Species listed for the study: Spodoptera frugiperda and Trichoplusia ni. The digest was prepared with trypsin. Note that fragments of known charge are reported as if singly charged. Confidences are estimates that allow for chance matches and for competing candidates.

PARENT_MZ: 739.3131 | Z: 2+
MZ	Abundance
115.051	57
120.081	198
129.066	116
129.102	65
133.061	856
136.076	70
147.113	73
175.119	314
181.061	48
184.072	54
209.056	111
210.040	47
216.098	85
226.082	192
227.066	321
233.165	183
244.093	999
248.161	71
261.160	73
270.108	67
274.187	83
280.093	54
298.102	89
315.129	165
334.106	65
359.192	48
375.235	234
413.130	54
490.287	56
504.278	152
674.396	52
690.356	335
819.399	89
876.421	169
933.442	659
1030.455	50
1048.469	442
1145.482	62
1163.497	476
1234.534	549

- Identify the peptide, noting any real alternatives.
  DQADDGGEWETVR, secure

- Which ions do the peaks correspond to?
  int(GG) (115.05), y1 (175.12), a2 (216.10), b2-H2O (226.08), b2-NH3 (227.07), b2 (244.09), y2 (274.19), b3-NH3 (298.10), b3 (315.13), y3 (375.24), b4-NH3 (413.13), y4 (504.28), y5 (690.36), y6 (819.40), y7 (876.42), y8 (933.44), y9-H2O (1030.46), y9 (1048.47), y10-H2O (1145.48), y10 (1163.50), y11 (1234.53)